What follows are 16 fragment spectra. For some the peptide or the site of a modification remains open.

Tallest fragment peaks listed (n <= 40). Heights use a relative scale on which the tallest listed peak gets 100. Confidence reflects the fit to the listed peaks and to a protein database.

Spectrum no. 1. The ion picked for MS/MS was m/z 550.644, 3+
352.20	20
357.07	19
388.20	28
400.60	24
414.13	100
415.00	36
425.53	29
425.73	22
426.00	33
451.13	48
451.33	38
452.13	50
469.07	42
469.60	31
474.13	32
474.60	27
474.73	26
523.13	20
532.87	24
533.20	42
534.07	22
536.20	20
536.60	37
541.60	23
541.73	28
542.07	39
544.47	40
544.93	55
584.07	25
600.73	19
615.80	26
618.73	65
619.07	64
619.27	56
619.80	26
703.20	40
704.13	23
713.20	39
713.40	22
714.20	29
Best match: [TMTpro]-GIVEFSGK[Glutaryl]PAAR, toss-up
Ion assignments:
352.20	20	n/a
357.07	19	y6²⁺
388.20	28	n/a
400.60	24	y7²⁺
414.13	100	y4
415.00	36	y4 M+1
425.53	29	n/a
425.73	22	n/a
426.00	33	n/a
451.13	48	n/a
451.33	38	n/a
452.13	50	n/a
469.07	42	b6²⁺
469.60	31	n/a
474.13	32	y8²⁺
474.60	27	n/a
474.73	26	n/a
523.13	20	n/a
532.87	24	n/a
533.20	42	n/a
534.07	22	n/a
536.20	20	n/a
536.60	37	n/a
541.60	23	n/a
541.73	28	n/a
542.07	39	n/a
544.47	40	p-H2O³⁺
544.93	55	n/a
584.07	25	n/a
600.73	19	n/a
615.80	26	n/a
618.73	65	b8²⁺
619.07	64	n/a
619.27	56	n/a
619.80	26	n/a
703.20	40	b4 or b10²⁺
704.13	23	n/a
713.20	39	y6
713.40	22	n/a
714.20	29	n/a

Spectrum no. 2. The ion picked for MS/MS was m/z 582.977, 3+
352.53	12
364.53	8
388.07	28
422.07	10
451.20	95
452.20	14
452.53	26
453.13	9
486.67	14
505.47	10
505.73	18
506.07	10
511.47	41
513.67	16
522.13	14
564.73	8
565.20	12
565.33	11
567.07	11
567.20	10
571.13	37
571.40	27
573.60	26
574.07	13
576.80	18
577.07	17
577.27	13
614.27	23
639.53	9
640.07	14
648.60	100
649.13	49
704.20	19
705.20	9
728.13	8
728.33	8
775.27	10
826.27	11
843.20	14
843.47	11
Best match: [TMTpro]-NGK[Succinyl]AEDNYK[TMTpro], very likely
Mods: a TMTpro tag on the N-terminus, succinylation on K3 and a TMTpro tag on K9; Molecular formula: C63[13C]14H121N15[15N]4O26; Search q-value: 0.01
Ion assignments:
352.53	12	n/a
364.53	8	n/a
388.07	28	b4²⁺
422.07	10	y4²⁺
451.20	95	y1
452.20	14	y1 M+1
452.53	26	n/a
453.13	9	n/a
486.67	14	y5²⁺
505.47	10	n/a
505.73	18	n/a
506.07	10	n/a
511.47	41	n/a
513.67	16	n/a
522.13	14	y6²⁺
564.73	8	n/a
565.20	12	n/a
565.33	11	n/a
567.07	11	n/a
567.20	10	b7²⁺
571.13	37	n/a
571.40	27	n/a
573.60	26	n/a
574.07	13	n/a
576.80	18	n/a
577.07	17	p-H2O³⁺
577.27	13	n/a
614.27	23	y2
639.53	9	n/a
640.07	14	n/a
648.60	100	b8²⁺
649.13	49	n/a
704.20	19	b3
705.20	9	b3 M+1
728.13	8	y3
728.33	8	n/a
775.27	10	b4
826.27	11	n/a
843.20	14	y4
843.47	11	n/a

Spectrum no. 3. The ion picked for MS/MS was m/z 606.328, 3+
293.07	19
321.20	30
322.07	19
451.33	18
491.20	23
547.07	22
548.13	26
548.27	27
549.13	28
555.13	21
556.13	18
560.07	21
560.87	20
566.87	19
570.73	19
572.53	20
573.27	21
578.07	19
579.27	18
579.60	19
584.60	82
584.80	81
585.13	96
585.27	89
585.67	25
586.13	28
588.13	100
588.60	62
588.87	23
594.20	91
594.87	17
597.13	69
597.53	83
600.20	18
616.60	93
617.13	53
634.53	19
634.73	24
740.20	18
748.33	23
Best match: no reliable match

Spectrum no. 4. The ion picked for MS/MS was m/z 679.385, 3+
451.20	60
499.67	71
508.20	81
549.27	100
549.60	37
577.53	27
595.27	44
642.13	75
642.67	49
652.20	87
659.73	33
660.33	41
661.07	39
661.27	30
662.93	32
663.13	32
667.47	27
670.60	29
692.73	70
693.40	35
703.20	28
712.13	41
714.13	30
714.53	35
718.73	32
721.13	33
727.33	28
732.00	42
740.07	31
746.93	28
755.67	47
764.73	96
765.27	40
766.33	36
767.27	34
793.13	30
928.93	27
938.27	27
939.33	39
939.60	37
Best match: [TMTpro]-HQS[Dehydrated]FVLVGETGSGK[TMTpro], likely
Ion assignments:
451.20	60	y1
499.67	71	b6²⁺
508.20	81	y2
549.27	100	b7²⁺
549.60	37	n/a
577.53	27	b8²⁺
595.27	44	y3
642.13	75	n/a
642.67	49	n/a
652.20	87	y4
659.73	33	n/a
660.33	41	n/a
661.07	39	n/a
661.27	30	n/a
662.93	32	n/a
663.13	32	n/a
667.47	27	n/a
670.60	29	n/a
692.73	70	b10²⁺
693.40	35	n/a
703.20	28	n/a
712.13	41	n/a
714.13	30	n/a
714.53	35	n/a
718.73	32	n/a
721.13	33	n/a
727.33	28	n/a
732.00	42	n/a
740.07	31	n/a
746.93	28	n/a
755.67	47	n/a
764.73	96	b12²⁺
765.27	40	n/a
766.33	36	n/a
767.27	34	n/a
793.13	30	n/a
928.93	27	n/a
938.27	27	n/a
939.33	39	y7
939.60	37	n/a

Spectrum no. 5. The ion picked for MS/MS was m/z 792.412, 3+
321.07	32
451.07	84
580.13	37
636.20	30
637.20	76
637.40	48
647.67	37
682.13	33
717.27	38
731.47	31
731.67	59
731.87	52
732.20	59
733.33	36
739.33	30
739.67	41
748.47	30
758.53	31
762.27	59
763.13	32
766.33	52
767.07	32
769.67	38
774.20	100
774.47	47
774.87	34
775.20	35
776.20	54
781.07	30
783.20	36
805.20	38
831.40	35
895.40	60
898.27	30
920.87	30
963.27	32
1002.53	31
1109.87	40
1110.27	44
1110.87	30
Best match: [TMTpro]-GGK[Glutaryl]AVANYDSVEEGEK[TMTpro], very likely
Mods: a TMTpro tag on the N-terminus, glutarylation on K3 and a TMTpro tag on K16; Molecular formula: C90[13C]14H165N21[15N]4O37; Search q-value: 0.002; Protein: Peroxisomal multifunctional enzyme type 2 (HSD17B4, P51659)
Ion assignments:
321.07	32	n/a
451.07	84	y1
580.13	37	y2
636.20	30	n/a
637.20	76	y3
637.40	48	n/a
647.67	37	b9²⁺
682.13	33	n/a
717.27	38	n/a
731.47	31	n/a
731.67	59	n/a
731.87	52	n/a
732.20	59	b4
733.33	36	b4 M+1
739.33	30	n/a
739.67	41	n/a
748.47	30	y4-H2O
758.53	31	n/a
762.27	59	n/a
763.13	32	n/a
766.33	52	y4
767.07	32	n/a
769.67	38	n/a
774.20	100	n/a
774.47	47	n/a
774.87	34	n/a
775.20	35	n/a
776.20	54	n/a
781.07	30	n/a
783.20	36	n/a
805.20	38	b12²⁺
831.40	35	b5
895.40	60	y5
898.27	30	b14²⁺
920.87	30	n/a
963.27	32	b15²⁺
1002.53	31	n/a
1109.87	40	n/a
1110.27	44	n/a
1110.87	30	n/a

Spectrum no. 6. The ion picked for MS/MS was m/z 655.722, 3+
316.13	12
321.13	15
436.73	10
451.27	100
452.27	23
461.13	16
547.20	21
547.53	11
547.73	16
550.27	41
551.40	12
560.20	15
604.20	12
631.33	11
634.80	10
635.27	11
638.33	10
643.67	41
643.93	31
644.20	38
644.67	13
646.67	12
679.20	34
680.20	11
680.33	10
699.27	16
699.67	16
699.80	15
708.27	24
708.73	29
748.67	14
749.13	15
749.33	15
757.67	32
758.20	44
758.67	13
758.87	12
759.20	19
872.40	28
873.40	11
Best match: [TMTpro]-AAIAQLN[Deamidated]GK[Glutaryl]EVK[TMTpro], very likely
Mods: a TMTpro tag on the N-terminus, deamidation on N7, glutarylation on K9 and a TMTpro tag on K12; Molecular formula: C75[13C]14H151N17[15N]4O27; Protein: RNA-binding protein 14 (RBM14, Q96PK6)
Ion assignments:
316.13	12	n/a
321.13	15	n/a
436.73	10	b6²⁺
451.27	100	y1
452.27	23	y1 M+1
461.13	16	n/a
547.20	21	y6²⁺
547.53	11	n/a
547.73	16	n/a
550.27	41	y2
551.40	12	y2 M+1
560.20	15	b3
604.20	12	y7²⁺
631.33	11	b4
634.80	10	n/a
635.27	11	n/a
638.33	10	n/a
643.67	41	b9²⁺
643.93	31	n/a
644.20	38	n/a
644.67	13	n/a
646.67	12	n/a
679.20	34	y3
680.20	11	y3 M+1
680.33	10	n/a
699.27	16	n/a
699.67	16	n/a
699.80	15	n/a
708.27	24	n/a
708.73	29	b10²⁺
748.67	14	n/a
749.13	15	n/a
749.33	15	n/a
757.67	32	n/a
758.20	44	b11²⁺
758.67	13	n/a
758.87	12	n/a
759.20	19	n/a
872.40	28	b6
873.40	11	b6 M+1

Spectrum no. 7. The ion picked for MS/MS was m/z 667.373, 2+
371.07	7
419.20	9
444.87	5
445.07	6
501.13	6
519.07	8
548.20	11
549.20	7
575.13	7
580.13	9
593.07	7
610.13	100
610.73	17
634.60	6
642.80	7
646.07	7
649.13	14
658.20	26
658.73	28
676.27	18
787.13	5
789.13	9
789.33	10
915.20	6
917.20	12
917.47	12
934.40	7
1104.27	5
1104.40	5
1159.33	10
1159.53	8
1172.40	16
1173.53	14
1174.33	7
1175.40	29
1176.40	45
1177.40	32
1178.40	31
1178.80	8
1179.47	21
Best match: [TMTpro]-NQELQK[Glutaryl]R, very likely
Mods: a TMTpro tag on the N-terminus and glutarylation on K6; Molecular formula: C50[13C]7H97N15[15N]2O19; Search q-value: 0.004; Protein: Paraspeckle component 1 (PSPC1, Q8WXF1)
Ion assignments:
371.07	7	n/a
419.20	9	b1
444.87	5	n/a
445.07	6	n/a
501.13	6	n/a
519.07	8	a2
548.20	11	n/a
549.20	7	n/a
575.13	7	n/a
580.13	9	b6²⁺
593.07	7	n/a
610.13	100	n/a
610.73	17	n/a
634.60	6	n/a
642.80	7	n/a
646.07	7	n/a
649.13	14	n/a
658.20	26	n/a
658.73	28	n/a
676.27	18	b3
787.13	5	n/a
789.13	9	n/a
789.33	10	b4
915.20	6	y6
917.20	12	n/a
917.47	12	b5
934.40	7	n/a
1104.27	5	n/a
1104.40	5	n/a
1159.33	10	b6
1159.53	8	n/a
1172.40	16	n/a
1173.53	14	n/a
1174.33	7	n/a
1175.40	29	n/a
1176.40	45	n/a
1177.40	32	n/a
1178.40	31	n/a
1178.80	8	n/a
1179.47	21	n/a

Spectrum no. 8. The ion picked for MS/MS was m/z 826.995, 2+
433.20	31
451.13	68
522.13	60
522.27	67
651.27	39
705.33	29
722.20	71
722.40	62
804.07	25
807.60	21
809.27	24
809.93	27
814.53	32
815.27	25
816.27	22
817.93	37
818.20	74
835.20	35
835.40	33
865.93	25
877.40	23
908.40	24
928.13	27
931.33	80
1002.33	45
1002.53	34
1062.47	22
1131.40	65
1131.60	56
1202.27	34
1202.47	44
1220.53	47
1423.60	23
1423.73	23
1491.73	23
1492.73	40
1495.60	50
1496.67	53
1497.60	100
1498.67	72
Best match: [TMTpro]-QSANLLAEAK[TMTpro], near certain
Mods: a TMTpro tag on the N-terminus and a TMTpro tag on K10; Molecular formula: C60[13C]14H127N15[15N]4O22; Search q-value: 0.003; Protein: Immunoglobulin G-binding protein A (spa, P38507)
Ion assignments:
433.20	31	b1 or y1-H2O
451.13	68	y1
522.13	60	n/a
522.27	67	y2
651.27	39	y3
705.33	29	b4
722.20	71	y4
722.40	62	n/a
804.07	25	n/a
807.60	21	n/a
809.27	24	n/a
809.93	27	n/a
814.53	32	n/a
815.27	25	n/a
816.27	22	n/a
817.93	37	p-H2O²⁺
818.20	74	n/a
835.20	35	y5
835.40	33	n/a
865.93	25	n/a
877.40	23	n/a
908.40	24	n/a
928.13	27	n/a
931.33	80	b6
1002.33	45	b7
1002.53	34	n/a
1062.47	22	y7
1131.40	65	b8
1131.60	56	n/a
1202.27	34	n/a
1202.47	44	b9
1220.53	47	y9
1423.60	23	n/a
1423.73	23	n/a
1491.73	23	n/a
1492.73	40	n/a
1495.60	50	n/a
1496.67	53	n/a
1497.60	100	n/a
1498.67	72	n/a

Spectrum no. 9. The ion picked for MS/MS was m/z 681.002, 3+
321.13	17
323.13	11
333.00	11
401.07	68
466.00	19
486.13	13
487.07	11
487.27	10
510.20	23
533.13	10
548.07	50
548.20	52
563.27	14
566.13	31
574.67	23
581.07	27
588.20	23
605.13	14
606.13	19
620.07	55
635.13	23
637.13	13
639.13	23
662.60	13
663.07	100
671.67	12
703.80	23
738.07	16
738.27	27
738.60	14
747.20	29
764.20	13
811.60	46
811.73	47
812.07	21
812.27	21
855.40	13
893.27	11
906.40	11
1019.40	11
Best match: [TMTpro]-K[Glutaryl]TEELEEESFPER, very likely
Mods: a TMTpro tag on the N-terminus and glutarylation on K1; Molecular formula: C82[13C]7H138N18[15N]2O34; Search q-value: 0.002; Protein: Thyroid hormone receptor-associated protein 3 (THRAP3, Q9Y2W1)
Ion assignments:
321.13	17	n/a
323.13	11	n/a
333.00	11	n/a
401.07	68	y3
466.00	19	n/a
486.13	13	n/a
487.07	11	n/a
487.27	10	n/a
510.20	23	b5²⁺
533.13	10	n/a
548.07	50	n/a
548.20	52	y4
563.27	14	n/a
566.13	31	n/a
574.67	23	b6²⁺
581.07	27	n/a
588.20	23	n/a
605.13	14	n/a
606.13	19	n/a
620.07	55	a2
635.13	23	y5
637.13	13	n/a
639.13	23	b7²⁺
662.60	13	n/a
663.07	100	n/a
671.67	12	n/a
703.80	23	b8²⁺
738.07	16	n/a
738.27	27	b9-H2O²⁺
738.60	14	n/a
747.20	29	b9²⁺ or y6-NH3
764.20	13	y6
811.60	46	n/a
811.73	47	b10-H2O²⁺
812.07	21	n/a
812.27	21	n/a
855.40	13	n/a
893.27	11	y7
906.40	11	b4
1019.40	11	b5

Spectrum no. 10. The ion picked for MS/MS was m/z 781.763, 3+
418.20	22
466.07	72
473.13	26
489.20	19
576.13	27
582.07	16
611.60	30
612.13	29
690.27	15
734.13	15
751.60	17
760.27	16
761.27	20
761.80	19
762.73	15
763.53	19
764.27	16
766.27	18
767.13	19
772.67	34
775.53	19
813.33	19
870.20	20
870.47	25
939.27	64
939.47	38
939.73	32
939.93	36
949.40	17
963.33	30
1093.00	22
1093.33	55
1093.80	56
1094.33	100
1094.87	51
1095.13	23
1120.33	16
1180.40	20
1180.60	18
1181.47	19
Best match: [TMTpro]-LASQGDSISS[Dehydrated]QLGPIHPPPR, toss-up or [TMTpro]-LASQGDS[Dehydrated]ISSQLGPIHPPPR, long shot or [TMTpro]-LASQGDSIS[Dehydrated]SQLGPIHPPPR, long shot
Ion assignments (top candidate):
418.20	22	b1
466.07	72	y4
473.13	26	n/a
489.20	19	b2
576.13	27	b3
582.07	16	n/a
611.60	30	n/a
612.13	29	n/a
690.27	15	n/a
734.13	15	y14²⁺
751.60	17	n/a
760.27	16	n/a
761.27	20	b5
761.80	19	n/a
762.73	15	n/a
763.53	19	n/a
764.27	16	n/a
766.27	18	b13²⁺
767.13	19	n/a
772.67	34	n/a
775.53	19	n/a
813.33	19	y7
870.20	20	n/a
870.47	25	y8
939.27	64	b16²⁺
939.47	38	n/a
939.73	32	n/a
939.93	36	n/a
949.40	17	n/a
963.33	30	b7 or y19²⁺
1093.00	22	n/a
1093.33	55	n/a
1093.80	56	n/a
1094.33	100	n/a
1094.87	51	n/a
1095.13	23	n/a
1120.33	16	n/a
1180.40	20	y11
1180.60	18	n/a
1181.47	19	n/a

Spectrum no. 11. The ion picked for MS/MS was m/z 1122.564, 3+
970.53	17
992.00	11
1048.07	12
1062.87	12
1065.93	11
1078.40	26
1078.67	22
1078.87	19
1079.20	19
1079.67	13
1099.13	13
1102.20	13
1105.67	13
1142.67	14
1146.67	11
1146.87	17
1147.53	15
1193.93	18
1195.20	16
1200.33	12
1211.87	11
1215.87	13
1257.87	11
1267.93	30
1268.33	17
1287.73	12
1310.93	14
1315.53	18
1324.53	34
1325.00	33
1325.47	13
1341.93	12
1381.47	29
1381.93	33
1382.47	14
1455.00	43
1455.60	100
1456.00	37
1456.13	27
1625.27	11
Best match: [TMTpro]-ADNNFNK[TMTpro]EQQNAFYEILNM[Oxidation]PNLN, likely
Ion assignments:
970.53	17	n/a
992.00	11	b12²⁺
1048.07	12	n/a
1062.87	12	n/a
1065.93	11	b13²⁺
1078.40	26	n/a
1078.67	22	n/a
1078.87	19	n/a
1079.20	19	n/a
1079.67	13	n/a
1099.13	13	n/a
1102.20	13	n/a
1105.67	13	n/a
1142.67	14	n/a
1146.67	11	n/a
1146.87	17	n/a
1147.53	15	b14²⁺
1193.93	18	y17²⁺
1195.20	16	n/a
1200.33	12	n/a
1211.87	11	b15²⁺
1215.87	13	n/a
1257.87	11	n/a
1267.93	30	b16²⁺
1268.33	17	n/a
1287.73	12	n/a
1310.93	14	n/a
1315.53	18	n/a
1324.53	34	n/a
1325.00	33	b17²⁺
1325.47	13	n/a
1341.93	12	n/a
1381.47	29	y20²⁺
1381.93	33	b18²⁺
1382.47	14	n/a
1455.00	43	n/a
1455.60	100	b19²⁺
1456.00	37	n/a
1456.13	27	n/a
1625.27	11	n/a

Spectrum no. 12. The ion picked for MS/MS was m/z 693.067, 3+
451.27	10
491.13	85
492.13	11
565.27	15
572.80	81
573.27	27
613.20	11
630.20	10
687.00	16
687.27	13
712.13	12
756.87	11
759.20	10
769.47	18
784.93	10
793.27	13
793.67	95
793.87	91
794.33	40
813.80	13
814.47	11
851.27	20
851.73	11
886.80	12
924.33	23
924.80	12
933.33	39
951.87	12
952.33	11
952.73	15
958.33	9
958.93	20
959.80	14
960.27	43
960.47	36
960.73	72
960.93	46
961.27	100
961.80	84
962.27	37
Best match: [TMTpro]-ADAQQN[Deamidated]K[TMTpro]FNK[TMTpro], very likely
Mods: a TMTpro tag on the N-terminus, deamidation on N6, a TMTpro tag on K7 and a TMTpro tag on K10; Molecular formula: C73[13C]21H152N18[15N]6O27; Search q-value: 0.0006; Protein: Immunoglobulin G-binding protein A (spa, P38507)
Ion assignments:
451.27	10	y1
491.13	85	b2
492.13	11	b2 M+1
565.27	15	y2
572.80	81	y4²⁺
573.27	27	n/a
613.20	11	n/a
630.20	10	y5²⁺
687.00	16	p-H2O³⁺
687.27	13	n/a
712.13	12	n/a
756.87	11	b8²⁺
759.20	10	n/a
769.47	18	n/a
784.93	10	n/a
793.27	13	n/a
793.67	95	y8²⁺
793.87	91	n/a
794.33	40	n/a
813.80	13	b9²⁺
814.47	11	n/a
851.27	20	y9²⁺
851.73	11	n/a
886.80	12	n/a
924.33	23	n/a
924.80	12	n/a
933.33	39	b6
951.87	12	n/a
952.33	11	n/a
952.73	15	n/a
958.33	9	n/a
958.93	20	n/a
959.80	14	n/a
960.27	43	n/a
960.47	36	n/a
960.73	72	n/a
960.93	46	n/a
961.27	100	n/a
961.80	84	n/a
962.27	37	n/a

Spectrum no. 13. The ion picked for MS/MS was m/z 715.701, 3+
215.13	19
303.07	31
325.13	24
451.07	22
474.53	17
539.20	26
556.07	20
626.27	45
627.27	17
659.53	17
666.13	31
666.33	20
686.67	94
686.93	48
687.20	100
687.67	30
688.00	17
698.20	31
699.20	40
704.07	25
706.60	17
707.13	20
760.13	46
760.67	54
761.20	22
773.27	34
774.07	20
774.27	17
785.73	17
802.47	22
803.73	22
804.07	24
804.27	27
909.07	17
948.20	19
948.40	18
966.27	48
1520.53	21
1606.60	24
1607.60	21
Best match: [TMTpro]-ATENDIYNFFSPLNPV, very likely
Mods: a TMTpro tag on the N-terminus; Molecular formula: C93[13C]7H146N20[15N]2O30; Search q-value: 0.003
Ion assignments:
215.13	19	y2
303.07	31	n/a
325.13	24	n/a
451.07	22	n/a
474.53	17	n/a
539.20	26	y5
556.07	20	n/a
626.27	45	y6
627.27	17	y6 M+1
659.53	17	n/a
666.13	31	n/a
666.33	20	n/a
686.67	94	n/a
686.93	48	n/a
687.20	100	b9²⁺
687.67	30	n/a
688.00	17	n/a
698.20	31	n/a
699.20	40	n/a
704.07	25	n/a
706.60	17	n/a
707.13	20	n/a
760.13	46	n/a
760.67	54	b10²⁺
761.20	22	n/a
773.27	34	y7
774.07	20	n/a
774.27	17	n/a
785.73	17	n/a
802.47	22	n/a
803.73	22	n/a
804.07	24	n/a
804.27	27	b11²⁺
909.07	17	b13²⁺
948.20	19	b6
948.40	18	n/a
966.27	48	b14²⁺
1520.53	21	n/a
1606.60	24	b11
1607.60	21	b11 M+1

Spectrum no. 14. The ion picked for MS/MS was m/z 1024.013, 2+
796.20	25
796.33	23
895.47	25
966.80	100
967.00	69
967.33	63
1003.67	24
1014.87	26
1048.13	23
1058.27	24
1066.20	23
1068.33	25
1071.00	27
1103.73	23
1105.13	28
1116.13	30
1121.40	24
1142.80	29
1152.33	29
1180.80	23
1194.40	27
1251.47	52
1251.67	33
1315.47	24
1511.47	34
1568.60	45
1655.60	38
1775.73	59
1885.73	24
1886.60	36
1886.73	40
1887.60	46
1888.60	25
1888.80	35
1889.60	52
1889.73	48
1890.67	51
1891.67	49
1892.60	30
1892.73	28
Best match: [TMTpro]-SSGPYGGGGQYFAK[Glutaryl]PR, very likely
Mods: a TMTpro tag on the N-terminus and glutarylation on K14; Molecular formula: C86[13C]7H136N22[15N]2O28; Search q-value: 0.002; Protein: Heterogeneous nuclear ribonucleoprotein A1 (HNRNPA1, P09651)
Ion assignments:
796.20	25	b5
796.33	23	n/a
895.47	25	y6
966.80	100	n/a
967.00	69	n/a
967.33	63	b8
1003.67	24	n/a
1014.87	26	p-H2O²⁺
1048.13	23	n/a
1058.27	24	n/a
1066.20	23	n/a
1068.33	25	n/a
1071.00	27	n/a
1103.73	23	n/a
1105.13	28	n/a
1116.13	30	n/a
1121.40	24	n/a
1142.80	29	n/a
1152.33	29	b10
1180.80	23	n/a
1194.40	27	y10
1251.47	52	y11
1251.67	33	n/a
1315.47	24	b11
1511.47	34	y13
1568.60	45	y14
1655.60	38	y15
1775.73	59	b14
1885.73	24	n/a
1886.60	36	n/a
1886.73	40	n/a
1887.60	46	n/a
1888.60	25	n/a
1888.80	35	n/a
1889.60	52	n/a
1889.73	48	n/a
1890.67	51	n/a
1891.67	49	n/a
1892.60	30	n/a
1892.73	28	n/a

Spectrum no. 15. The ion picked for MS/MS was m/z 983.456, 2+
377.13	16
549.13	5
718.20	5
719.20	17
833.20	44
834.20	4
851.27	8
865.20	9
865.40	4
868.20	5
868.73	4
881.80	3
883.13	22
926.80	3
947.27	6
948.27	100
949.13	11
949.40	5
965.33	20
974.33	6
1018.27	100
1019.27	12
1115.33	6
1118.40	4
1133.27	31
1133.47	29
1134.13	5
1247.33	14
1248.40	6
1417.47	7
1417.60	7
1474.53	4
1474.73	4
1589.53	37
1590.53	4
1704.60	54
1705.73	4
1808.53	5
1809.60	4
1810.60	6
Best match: [TMTpro]-GGGGGQDN[Deamidated]GLEGLGN[Deamidated]DSR, very likely
Mods: a TMTpro tag on the N-terminus, deamidation on N8 and deamidation on N15; Molecular formula: C71[13C]7H125N23[15N]2O34; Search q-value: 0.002; Protein: U1 small nuclear ribonucleoprotein 70 kDa (SNRNP70, P08621)
Ion assignments:
377.13	16	y3
549.13	5	y5
718.20	5	b6
719.20	17	y7
833.20	44	b7
834.20	4	b7 M+1
851.27	8	n/a
865.20	9	n/a
865.40	4	n/a
868.20	5	n/a
868.73	4	n/a
881.80	3	n/a
883.13	22	n/a
926.80	3	n/a
947.27	6	n/a
948.27	100	b8
949.13	11	b8 M+1
949.40	5	n/a
965.33	20	n/a
974.33	6	p-H2O²⁺
1018.27	100	y10
1019.27	12	y10 M+1
1115.33	6	y11-H2O
1118.40	4	b10
1133.27	31	y11
1133.47	29	n/a
1134.13	5	n/a
1247.33	14	b11
1248.40	6	n/a
1417.47	7	b13
1417.60	7	n/a
1474.53	4	n/a
1474.73	4	b14
1589.53	37	b15
1590.53	4	b15 M+1
1704.60	54	b16
1705.73	4	b16 M+1
1808.53	5	n/a
1809.60	4	n/a
1810.60	6	n/a

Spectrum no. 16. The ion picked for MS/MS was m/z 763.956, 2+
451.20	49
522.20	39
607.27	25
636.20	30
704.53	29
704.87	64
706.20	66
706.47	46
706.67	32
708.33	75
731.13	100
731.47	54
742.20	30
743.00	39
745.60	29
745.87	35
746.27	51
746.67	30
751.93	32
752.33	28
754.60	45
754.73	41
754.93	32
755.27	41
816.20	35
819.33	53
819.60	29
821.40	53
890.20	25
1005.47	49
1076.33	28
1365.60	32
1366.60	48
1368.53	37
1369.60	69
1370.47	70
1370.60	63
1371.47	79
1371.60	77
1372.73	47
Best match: [TMTpro]-STNVLGEAK[TMTpro], near certain
Mods: a TMTpro tag on the N-terminus and a TMTpro tag on K9; Molecular formula: C54[13C]14H117N13[15N]4O21; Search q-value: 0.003; Protein: Immunoglobulin G-binding protein A (spa, P38507)
Ion assignments:
451.20	49	y1
522.20	39	y2
607.27	25	b3
636.20	30	n/a
704.53	29	n/a
704.87	64	n/a
706.20	66	b4
706.47	46	n/a
706.67	32	n/a
708.33	75	y4
731.13	100	n/a
731.47	54	n/a
742.20	30	n/a
743.00	39	n/a
745.60	29	n/a
745.87	35	n/a
746.27	51	n/a
746.67	30	n/a
751.93	32	n/a
752.33	28	n/a
754.60	45	p-H2O²⁺
754.73	41	n/a
754.93	32	n/a
755.27	41	n/a
816.20	35	n/a
819.33	53	b5
819.60	29	n/a
821.40	53	y5
890.20	25	n/a
1005.47	49	b7
1076.33	28	b8
1365.60	32	n/a
1366.60	48	n/a
1368.53	37	n/a
1369.60	69	n/a
1370.47	70	n/a
1370.60	63	n/a
1371.47	79	n/a
1371.60	77	n/a
1372.73	47	n/a

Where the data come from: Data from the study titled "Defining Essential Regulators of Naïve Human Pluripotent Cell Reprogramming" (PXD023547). Taxon: Homo sapiens. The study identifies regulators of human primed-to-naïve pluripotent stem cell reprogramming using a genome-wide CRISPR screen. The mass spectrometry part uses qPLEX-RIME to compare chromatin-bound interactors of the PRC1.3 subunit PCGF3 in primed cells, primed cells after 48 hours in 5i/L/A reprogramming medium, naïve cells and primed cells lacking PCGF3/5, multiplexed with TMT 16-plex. Recorded for this sample: material: pluripotent stem cell chromatin; extract: anti-PCGF3+5 chromatin immunoprecipitation (RIME). Protein digestion was performed with trypsin. Instrument: Orbitrap Fusion Lumos, CID. MS2 resolution: low (0.5 m/z tolerance).